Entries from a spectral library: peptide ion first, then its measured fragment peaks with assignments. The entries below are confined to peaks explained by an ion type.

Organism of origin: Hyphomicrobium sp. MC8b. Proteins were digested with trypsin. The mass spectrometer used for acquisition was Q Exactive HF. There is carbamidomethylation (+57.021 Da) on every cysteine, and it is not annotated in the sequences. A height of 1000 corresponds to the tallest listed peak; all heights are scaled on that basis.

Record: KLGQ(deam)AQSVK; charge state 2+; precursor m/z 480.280
72.082|99 immonium V
84.045|44 immonium Q-NH3
84.081|1000 immonium K-NH3
86.097|100 immonium L/I
101.071|58 immonium Q
101.108|65 a1
129.102|780 y1-H2O
130.087|178 y1-NH3
147.113|230 y1
214.191|13 a2
224.175|23 b2-H2O
242.188|18 b2
246.182|37 y2
258.109|44 int GQ(deam)A
287.136|19 int AQS
300.155|15 int LGQ(deam)
333.213|72 y3
371.193|13 int LGQ(deam)A
386.167|17 int GQ(deam)AQ
461.271|12 y4
471.764|16 prec-NH3^2+
532.310|82 y5
714.382|14 b7
718.371|183 y7
831.462|101 y8
Chance of being right: 98%

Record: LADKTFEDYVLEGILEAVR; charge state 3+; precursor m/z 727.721
157.134|73 a2
158.093|68 y1-NH3
175.119|353 y1
185.129|66 b2
185.165|62 int VL-CO
213.160|36 int VL
215.139|103 int LE-CO
243.133|221 int LE
244.131|69 int DK
257.161|60 y2-NH3
274.188|77 y2
284.197|26 int GIL
300.155|215 b3
314.171|91 int LEA
328.198|62 y3-NH3
345.225|291 y3
413.239|35 int LEGI
428.251|54 b4
474.267|321 y4
587.351|550 y5
676.370|34 b6
700.436|152 y6
757.456|1000 y7
805.405|74 b7
868.485|82 y8-H2O
886.500|659 y8
920.438|314 b8
999.589|525 y9
1083.505|325 b9
1098.658|27 y10
1164.555|56 b10-H2O
1182.567|199 b10
Chance of being right: 99%